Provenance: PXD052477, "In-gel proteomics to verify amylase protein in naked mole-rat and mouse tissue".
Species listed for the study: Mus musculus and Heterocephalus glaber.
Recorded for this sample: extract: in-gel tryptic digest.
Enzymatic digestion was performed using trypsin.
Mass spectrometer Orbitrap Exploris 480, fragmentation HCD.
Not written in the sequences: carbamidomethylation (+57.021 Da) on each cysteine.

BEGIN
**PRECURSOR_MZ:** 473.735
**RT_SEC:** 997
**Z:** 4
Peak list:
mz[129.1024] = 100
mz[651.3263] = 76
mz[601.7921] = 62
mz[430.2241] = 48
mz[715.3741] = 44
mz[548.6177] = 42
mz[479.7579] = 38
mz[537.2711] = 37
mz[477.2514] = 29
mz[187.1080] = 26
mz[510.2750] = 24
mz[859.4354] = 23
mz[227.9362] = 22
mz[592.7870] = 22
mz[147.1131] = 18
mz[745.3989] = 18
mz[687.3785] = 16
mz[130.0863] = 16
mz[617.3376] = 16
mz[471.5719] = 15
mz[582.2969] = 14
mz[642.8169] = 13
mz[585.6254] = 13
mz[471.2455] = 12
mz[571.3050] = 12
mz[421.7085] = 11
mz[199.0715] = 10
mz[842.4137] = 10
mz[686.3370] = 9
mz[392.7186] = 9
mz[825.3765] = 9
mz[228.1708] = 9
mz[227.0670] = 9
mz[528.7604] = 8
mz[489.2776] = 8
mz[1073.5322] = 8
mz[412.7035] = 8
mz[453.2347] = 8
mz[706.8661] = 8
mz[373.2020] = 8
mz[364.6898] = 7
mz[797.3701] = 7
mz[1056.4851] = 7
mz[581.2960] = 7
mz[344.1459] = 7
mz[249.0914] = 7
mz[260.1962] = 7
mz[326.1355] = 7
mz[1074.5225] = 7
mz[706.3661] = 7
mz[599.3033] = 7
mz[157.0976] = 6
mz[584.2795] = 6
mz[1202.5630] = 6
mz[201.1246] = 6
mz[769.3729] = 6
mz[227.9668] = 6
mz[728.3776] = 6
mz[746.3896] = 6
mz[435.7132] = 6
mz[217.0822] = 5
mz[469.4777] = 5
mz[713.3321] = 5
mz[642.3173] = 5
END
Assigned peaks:
m/z 129.1024: y1-H2O
m/z 651.3263: y11 2+
m/z 601.7921: y10 2+
m/z 430.2241: y7 2+
m/z 715.3741: y12 2+
m/z 548.6177: y14 3+
m/z 479.7579: y8 2+
m/z 537.2711: y9 2+
m/z 477.2514: y12 3+
m/z 510.2750: y13 3+
m/z 859.4354: y7
m/z 592.7870: y10-H2O 2+
m/z 147.1131: y1
m/z 745.3989: y6
m/z 130.0863: y1-NH3
m/z 617.3376: y5
m/z 582.2969: y15 3+
m/z 642.8169: y11-NH3 2+
m/z 471.2455: y8-NH3 2+
m/z 421.7085: y7-NH3 2+
m/z 199.0715: int. TD-H2O
m/z 842.4137: y7-NH3
m/z 228.1708: int. VK
m/z 528.7604: y9-NH3 2+
m/z 489.2776: y4
m/z 1073.5322: y9
m/z 706.8661: y12-NH3 2+
m/z 373.2020: y6 2+
m/z 364.6898: y6-NH3 2+
m/z 344.1459: int. VED
m/z 249.0914: b2
m/z 326.1355: int. VED-H2O
m/z 706.3661: y12-H2O 2+
m/z 217.0822: int. TD
m/z 469.4777: p-NH3 4+
m/z 642.3173: y11-H2O 2+
Likeliest peptide: M[+15.9949]TDVKVEDVNQQRGEK (prob. 99%)
Protein's organism: Heterocephalus glaber
Precursor neutral mass: 1890.911 Da